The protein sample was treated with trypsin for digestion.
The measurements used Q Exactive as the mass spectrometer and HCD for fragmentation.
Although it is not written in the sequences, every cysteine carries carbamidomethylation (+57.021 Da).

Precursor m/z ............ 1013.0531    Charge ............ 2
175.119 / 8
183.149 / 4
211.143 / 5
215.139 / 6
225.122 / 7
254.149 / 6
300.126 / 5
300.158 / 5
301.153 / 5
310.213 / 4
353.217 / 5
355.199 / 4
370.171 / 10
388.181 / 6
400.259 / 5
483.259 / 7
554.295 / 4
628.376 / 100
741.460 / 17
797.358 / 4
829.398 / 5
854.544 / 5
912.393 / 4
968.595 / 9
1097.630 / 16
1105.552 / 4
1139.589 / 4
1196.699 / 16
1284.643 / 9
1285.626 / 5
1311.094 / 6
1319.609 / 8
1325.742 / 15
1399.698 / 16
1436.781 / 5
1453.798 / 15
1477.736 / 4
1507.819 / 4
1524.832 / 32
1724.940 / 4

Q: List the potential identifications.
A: TAQSIAQEVENLIPSGLVR - high, 99%

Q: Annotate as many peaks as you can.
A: 175.12 -> y1, 183.15 -> internal-IP-28, 211.14 -> internal-IP, 301.15 -> b3, 355.20 -> internal-IPSG, 370.17 -> b4-18, 388.18 -> b4, 483.26 -> b5-18, 554.30 -> b6-18, 628.38 -> y6, 741.46 -> y7, 829.40 -> b8, 854.54 -> y8, 968.60 -> y9, 1097.63 -> y10, 1196.70 -> y11, 1284.64 -> b12, 1325.74 -> y12, 1436.78 -> y13-17, 1453.80 -> y13, 1477.74 -> b14-17, 1507.82 -> y14-17, 1524.83 -> y14, 1724.94 -> y16

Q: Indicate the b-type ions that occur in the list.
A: b3, b4, b8 and b12.

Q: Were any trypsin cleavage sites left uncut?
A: None were missed.

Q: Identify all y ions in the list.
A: y1, y6, y7, y8, y9, y10, y11, y12, y13, y14 and y16.